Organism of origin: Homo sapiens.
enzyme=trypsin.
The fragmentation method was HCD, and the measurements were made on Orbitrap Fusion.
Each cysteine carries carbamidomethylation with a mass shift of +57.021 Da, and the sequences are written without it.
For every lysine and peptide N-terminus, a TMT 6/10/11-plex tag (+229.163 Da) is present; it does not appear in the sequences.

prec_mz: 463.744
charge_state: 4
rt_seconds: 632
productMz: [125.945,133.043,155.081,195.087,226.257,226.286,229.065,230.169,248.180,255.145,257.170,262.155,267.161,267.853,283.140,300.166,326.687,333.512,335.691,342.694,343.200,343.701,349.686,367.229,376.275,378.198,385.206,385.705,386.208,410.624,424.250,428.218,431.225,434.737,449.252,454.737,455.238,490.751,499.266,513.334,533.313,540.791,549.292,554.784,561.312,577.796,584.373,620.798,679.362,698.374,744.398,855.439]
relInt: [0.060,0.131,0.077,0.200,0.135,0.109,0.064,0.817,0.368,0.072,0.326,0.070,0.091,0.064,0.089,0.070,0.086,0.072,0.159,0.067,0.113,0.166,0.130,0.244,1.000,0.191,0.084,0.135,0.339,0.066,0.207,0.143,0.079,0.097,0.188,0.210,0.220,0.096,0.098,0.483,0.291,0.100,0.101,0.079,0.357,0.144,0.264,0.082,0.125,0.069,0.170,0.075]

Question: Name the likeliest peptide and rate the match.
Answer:
1) HGHHGPGAQCAHK 0.99

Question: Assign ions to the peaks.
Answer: Imm-C(cam) (133.043) | int(GP) (155.081) | int(GH) (195.087) | whole tag (230.169) | y(2)++ (257.170) | int(GPGA) (283.140) | b(4)++ (349.686) | b(1) (367.229) | y(1) (376.275) | b(5)++ (378.198) | b(2) (424.250) | y(5)-NH3++ (428.218) | y(10)+++ (431.225) | b(7)++ (455.238) | b(8)++ (490.751) | y(2) (513.334) | a(3) (533.313) | y(8)++ (549.292) | b(9)++ (554.784) | b(3) (561.312) | y(9)++ (577.796) | y(3) (584.373) | b(4) (698.374) | y(4) (744.398) | y(5)-NH3 (855.439)

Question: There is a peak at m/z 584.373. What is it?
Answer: At m/z 584.373: y(3), corresponding to the last 3 residues (AHK), charge 1+.

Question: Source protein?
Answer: Dolichyl-diphosphooligosaccharide--protein glycosyltransferase subunit STT3B (STT3B, Q8TCJ2), residues 31 to 43.